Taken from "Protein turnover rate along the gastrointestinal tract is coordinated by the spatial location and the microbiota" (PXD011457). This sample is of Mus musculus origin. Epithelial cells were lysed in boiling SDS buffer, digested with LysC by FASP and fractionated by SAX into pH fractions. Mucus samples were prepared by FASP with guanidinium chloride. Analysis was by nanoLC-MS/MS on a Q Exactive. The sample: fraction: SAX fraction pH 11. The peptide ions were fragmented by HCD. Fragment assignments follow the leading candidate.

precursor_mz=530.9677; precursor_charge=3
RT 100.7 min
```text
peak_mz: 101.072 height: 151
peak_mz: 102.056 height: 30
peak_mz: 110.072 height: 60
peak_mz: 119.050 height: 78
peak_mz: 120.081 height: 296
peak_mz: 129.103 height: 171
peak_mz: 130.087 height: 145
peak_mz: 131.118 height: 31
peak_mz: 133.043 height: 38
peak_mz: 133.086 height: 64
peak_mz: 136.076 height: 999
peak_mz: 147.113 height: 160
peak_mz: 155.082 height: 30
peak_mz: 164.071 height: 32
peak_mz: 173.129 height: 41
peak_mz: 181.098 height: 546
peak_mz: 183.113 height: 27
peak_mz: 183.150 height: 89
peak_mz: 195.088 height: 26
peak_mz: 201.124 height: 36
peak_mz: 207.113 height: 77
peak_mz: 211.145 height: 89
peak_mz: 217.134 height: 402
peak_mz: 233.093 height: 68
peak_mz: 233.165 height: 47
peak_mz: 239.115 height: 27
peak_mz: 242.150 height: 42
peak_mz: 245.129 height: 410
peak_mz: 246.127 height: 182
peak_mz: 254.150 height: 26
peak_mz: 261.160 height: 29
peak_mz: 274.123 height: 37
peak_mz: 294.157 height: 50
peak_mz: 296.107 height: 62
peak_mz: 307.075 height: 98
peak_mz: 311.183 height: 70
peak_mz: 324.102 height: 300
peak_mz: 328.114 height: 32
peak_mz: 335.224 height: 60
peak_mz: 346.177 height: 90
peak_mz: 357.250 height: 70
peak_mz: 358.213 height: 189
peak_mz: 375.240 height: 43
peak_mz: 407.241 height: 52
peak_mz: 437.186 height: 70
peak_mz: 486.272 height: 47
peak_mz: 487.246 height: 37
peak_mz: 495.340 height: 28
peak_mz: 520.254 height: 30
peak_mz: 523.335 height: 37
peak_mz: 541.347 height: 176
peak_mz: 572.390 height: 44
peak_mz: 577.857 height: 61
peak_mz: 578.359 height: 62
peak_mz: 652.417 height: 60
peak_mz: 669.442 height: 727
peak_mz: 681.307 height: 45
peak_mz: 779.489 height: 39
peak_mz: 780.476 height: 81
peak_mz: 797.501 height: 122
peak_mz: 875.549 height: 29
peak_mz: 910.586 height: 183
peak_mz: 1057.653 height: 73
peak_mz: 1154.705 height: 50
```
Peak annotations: [(147.113, "y1 +K"), (572.390, "y5"), (669.442, "y6 +P"), (335.224, "y6++"), (797.501, "y7 +Q"), (910.586, "y8 +L"), (1057.653, "y9 +F"), (1154.705, "y10 +P"), (577.857, "y10++"), (324.102, "b2 +YC(cam)"), (437.186, "b3 +L"), (681.307, "b5 +PF"), (129.103, "y1-H2O"), (130.087, "y1-NH3"), (652.417, "y6-NH3"), (780.476, "y7-NH3"), (296.107, "a2"), (155.082, "int. PG"), (183.150, "int. LP-CO"), (211.145, "int. LP"), (217.134, "int. PF-CO"), (233.165, "int. FL-CO"), (242.150, "int. LQ"), (245.129, "int. PF"), (246.127, "int. C(cam)L-CO"), (261.160, "int. FL"), (274.123, "int. C(cam)L"), (311.183, "int. PGR"), (358.213, "int. LPF"), (486.272, "int. PFLQ"), (523.335, "int. PGRLV"), (101.072, "imm(Q)"), (120.081, "imm(F)"), (133.043, "imm(C(cam))"), (136.076, "imm(Y)"), (578.359, "y10++ isotope")]
Call: YC(cam)LPFLQPGRLVK, probability 99%
Chemical formula: C75H119N19O17S; Precursor mass error: +3.8 ppm; Intensity explained: 74%; Bond coverage: 8 of 12; Measured neutral mass: 1589.881 Da